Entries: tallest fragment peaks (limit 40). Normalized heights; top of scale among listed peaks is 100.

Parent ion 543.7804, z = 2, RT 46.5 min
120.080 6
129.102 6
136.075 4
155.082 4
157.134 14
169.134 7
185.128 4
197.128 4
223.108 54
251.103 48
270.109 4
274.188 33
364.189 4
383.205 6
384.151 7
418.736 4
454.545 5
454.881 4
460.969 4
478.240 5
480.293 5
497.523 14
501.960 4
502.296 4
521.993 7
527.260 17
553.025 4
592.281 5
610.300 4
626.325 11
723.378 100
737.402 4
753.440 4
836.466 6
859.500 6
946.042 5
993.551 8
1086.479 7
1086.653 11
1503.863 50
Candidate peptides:
- SYLPVGSHNL - 0.99
Molecular formula: C49H75N13O15 | Error: -4.0 ppm | Explained intensity: 54% | Bond coverage: 6 of 9 | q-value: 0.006 | From protein: DNA polymerase epsilon catalytic subunit A (POLE, Q07864) | Neutral mass: 1085.546 Da
Interpreted peaks:
mz,ion
136.075,immonium Y
169.134,PV-CO internal
197.128,PV internal
223.108,a(2)
251.103,b(2)
364.189,b(3)
383.205,y(3)
418.736,y(8) 2+
478.240,b(9) 2+
527.260,y(5)
626.325,y(6)
723.378,y(7)
836.466,y(8)

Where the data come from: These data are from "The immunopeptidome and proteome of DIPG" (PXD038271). Organism(s): Homo sapiens. Sample preparation did not include digestion with a protease.